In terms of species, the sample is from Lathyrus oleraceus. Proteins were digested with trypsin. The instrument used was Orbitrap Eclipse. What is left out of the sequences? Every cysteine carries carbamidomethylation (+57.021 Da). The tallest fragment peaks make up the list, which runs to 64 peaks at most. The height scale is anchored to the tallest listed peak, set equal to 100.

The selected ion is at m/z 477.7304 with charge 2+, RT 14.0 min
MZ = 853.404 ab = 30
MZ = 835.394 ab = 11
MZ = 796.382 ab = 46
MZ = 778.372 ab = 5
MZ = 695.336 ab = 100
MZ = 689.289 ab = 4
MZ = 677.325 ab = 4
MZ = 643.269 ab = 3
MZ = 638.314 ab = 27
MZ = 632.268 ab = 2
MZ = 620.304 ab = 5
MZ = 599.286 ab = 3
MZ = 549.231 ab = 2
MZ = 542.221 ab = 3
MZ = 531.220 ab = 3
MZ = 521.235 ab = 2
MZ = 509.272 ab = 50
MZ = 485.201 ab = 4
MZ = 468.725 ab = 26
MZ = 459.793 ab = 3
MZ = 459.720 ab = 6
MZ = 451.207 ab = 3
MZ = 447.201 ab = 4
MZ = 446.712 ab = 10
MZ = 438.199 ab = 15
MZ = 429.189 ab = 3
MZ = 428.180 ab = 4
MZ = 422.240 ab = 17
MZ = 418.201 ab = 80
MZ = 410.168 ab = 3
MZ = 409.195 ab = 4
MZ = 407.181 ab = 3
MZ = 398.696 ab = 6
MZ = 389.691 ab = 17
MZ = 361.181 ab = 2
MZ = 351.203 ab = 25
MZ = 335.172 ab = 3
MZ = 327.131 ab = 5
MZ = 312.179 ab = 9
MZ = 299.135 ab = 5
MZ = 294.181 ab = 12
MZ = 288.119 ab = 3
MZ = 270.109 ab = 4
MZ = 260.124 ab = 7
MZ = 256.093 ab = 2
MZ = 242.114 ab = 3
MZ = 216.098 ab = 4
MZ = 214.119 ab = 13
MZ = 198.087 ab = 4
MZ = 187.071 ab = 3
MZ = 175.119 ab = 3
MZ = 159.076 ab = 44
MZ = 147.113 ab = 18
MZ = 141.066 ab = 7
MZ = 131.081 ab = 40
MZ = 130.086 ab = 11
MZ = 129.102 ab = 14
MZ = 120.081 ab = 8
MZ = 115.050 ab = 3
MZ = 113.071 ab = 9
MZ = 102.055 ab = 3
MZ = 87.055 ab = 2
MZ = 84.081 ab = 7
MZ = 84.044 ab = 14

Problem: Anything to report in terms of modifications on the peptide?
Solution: None to report.

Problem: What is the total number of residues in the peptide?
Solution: A total of 10 residues.

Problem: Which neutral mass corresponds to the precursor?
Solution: With 1.00728 as the proton mass, (m/z − 1.00728) × 2 = 953.446 Da.

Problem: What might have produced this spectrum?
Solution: TGTGESAGFK
Est. probability: 99%

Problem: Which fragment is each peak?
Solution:
- 84.044: imm E-18
- 84.081: imm K-17
- 102.055: imm E
- 120.081: imm F
- 129.102: y1-18
- 130.086: y1-17
- 131.081: a2
- 141.066: b2-18
- 147.113: y1
- 159.076: b2
- 187.071: internal-GE
- 198.087: internal-GTG-18
- 216.098: internal-GTG
- 242.114: b3-18
- 260.124: b3
- 270.109: internal-TGE-18
- 288.119: internal-TGE
- 294.181: y2
- 299.135: b4-18
- 351.203: y3
- 389.691: y8-18^2
- 398.696: y8^2
- 418.201: y9-18^2
- 422.240: y4
- 428.180: b5-18
- 468.725: precursor-18^2
- 509.272: y5
- 620.304: y6-18
- 638.314: y6
- 643.269: b8-18
- 677.325: y7-18
- 695.336: y7
- 778.372: y8-18
- 796.382: y8
- 835.394: y9-18
- 853.404: y9

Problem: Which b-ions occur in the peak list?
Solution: b2 and b3.

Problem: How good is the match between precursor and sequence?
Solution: +0.9 ppm, based on a calculated m/z of 477.7300.

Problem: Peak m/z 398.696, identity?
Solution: Peak m/z 398.696 -> y8^2: the last 8 residues (TGESAGFK), charge 2+.